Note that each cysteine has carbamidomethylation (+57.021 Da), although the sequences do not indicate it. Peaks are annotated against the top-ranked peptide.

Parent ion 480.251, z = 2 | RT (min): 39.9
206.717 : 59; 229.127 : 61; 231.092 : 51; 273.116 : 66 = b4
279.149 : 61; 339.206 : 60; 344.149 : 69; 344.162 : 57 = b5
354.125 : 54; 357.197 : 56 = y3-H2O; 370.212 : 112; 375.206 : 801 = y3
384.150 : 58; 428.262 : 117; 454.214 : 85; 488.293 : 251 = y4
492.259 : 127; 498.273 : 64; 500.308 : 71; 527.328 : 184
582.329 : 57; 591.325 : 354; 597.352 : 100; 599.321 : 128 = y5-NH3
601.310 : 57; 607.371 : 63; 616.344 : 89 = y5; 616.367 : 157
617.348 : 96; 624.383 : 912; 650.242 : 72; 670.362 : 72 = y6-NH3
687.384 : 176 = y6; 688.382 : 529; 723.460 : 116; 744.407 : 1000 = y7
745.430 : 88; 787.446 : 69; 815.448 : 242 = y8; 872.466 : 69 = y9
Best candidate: SGAGAQLPMK
Probability: 0.99
Mods: none
Calculated mass: 958.4906 Da
Intensity explained: 44%
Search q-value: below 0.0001
Protein: Probable acyl-CoA desaturase (SPCC1281.06c, O94523)
Position in protein: 443-452
Species: Schizosaccharomyces pombe
Observed mass: 958.487 Da

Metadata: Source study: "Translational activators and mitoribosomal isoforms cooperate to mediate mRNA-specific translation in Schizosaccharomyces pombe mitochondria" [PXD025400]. Species: Schizosaccharomyces pombe 927. Sample details: material: mitochondria; extract: anti-cMyc immunoprecipitate. Peptides were produced with trypsin as the protease. Measured on timsTOF Pro.